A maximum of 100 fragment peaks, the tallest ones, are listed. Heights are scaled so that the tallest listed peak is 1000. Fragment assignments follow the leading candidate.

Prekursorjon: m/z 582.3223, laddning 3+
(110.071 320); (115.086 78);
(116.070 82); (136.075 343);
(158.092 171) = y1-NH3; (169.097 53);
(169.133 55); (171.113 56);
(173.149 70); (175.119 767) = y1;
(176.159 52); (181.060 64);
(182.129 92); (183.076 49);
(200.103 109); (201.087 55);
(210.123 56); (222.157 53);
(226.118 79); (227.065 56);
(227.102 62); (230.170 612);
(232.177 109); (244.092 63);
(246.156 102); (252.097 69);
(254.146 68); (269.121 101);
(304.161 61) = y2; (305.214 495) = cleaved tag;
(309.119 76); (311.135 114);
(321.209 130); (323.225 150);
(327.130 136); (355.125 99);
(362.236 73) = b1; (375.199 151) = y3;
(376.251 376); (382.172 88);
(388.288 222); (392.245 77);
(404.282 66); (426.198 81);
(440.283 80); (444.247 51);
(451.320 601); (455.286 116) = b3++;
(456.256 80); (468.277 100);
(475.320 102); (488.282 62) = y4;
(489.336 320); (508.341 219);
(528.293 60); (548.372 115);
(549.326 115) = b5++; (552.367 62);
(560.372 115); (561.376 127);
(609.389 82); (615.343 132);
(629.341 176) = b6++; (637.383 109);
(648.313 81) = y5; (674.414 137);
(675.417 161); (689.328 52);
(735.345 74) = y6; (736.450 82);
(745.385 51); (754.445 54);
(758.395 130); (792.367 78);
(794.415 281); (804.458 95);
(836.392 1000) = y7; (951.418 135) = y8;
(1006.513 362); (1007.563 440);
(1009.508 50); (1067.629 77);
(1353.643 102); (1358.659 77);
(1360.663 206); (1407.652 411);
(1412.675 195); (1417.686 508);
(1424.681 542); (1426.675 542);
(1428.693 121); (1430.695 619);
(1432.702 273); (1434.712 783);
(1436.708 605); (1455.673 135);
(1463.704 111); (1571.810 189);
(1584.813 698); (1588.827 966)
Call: [TMTpro]-GK[TMTpro]DTSC[Carbamidomethyl]LAER
Match probability: 99%
Mods: a TMTpro tag on the N-terminus, a TMTpro tag on K2 and carbamidomethylation on C6
Calculated monoisotopic mass: 1743.9435 Da
Bonds covered: 9 of 9
Precursor neutral mass: 1743.945 Da

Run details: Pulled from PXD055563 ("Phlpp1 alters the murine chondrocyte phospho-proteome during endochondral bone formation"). The biological material was derived from Mus musculus. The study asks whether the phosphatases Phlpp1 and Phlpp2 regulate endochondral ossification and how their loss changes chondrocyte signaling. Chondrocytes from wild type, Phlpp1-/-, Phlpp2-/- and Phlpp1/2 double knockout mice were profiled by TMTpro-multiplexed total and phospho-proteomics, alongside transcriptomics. Conditions of this sample: material: chondrocytes; extract: total protein (unenriched); fraction: 04. Enzyme used for proteolysis: trypsin. Note that the instrument was Orbitrap Fusion Lumos.